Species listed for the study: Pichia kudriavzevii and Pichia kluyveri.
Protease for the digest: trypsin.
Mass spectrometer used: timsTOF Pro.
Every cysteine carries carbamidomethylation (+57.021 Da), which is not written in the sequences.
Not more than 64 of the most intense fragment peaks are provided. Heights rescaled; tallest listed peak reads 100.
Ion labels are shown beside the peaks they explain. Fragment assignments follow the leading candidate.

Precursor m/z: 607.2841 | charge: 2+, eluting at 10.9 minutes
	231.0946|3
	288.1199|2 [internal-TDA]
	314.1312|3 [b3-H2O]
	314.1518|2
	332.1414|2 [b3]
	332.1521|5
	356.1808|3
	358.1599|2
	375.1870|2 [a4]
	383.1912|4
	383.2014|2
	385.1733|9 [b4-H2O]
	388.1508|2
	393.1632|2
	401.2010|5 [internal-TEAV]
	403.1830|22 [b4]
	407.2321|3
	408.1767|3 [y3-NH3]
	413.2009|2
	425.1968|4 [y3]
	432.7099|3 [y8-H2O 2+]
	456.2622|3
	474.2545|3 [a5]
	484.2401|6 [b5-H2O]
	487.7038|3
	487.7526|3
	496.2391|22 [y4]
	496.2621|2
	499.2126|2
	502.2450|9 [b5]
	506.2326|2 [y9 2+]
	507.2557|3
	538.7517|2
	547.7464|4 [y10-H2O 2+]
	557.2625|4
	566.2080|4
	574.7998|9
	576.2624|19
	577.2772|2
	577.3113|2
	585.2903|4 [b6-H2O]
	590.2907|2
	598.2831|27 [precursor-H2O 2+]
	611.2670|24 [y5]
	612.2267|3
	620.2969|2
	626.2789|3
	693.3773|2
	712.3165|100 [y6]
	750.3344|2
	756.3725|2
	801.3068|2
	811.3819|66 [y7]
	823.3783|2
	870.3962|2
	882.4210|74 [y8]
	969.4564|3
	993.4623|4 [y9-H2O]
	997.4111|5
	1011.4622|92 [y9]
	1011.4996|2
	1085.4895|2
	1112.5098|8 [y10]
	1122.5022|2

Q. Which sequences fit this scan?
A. TTEAVTDAYDK
Estimated confidence: 0.99

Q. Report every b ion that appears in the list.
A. b3, b4 and b5.

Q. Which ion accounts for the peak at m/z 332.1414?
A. The ion b3 accounts for m/z 332.1414: the first 3 residues (TTE), charge 1+.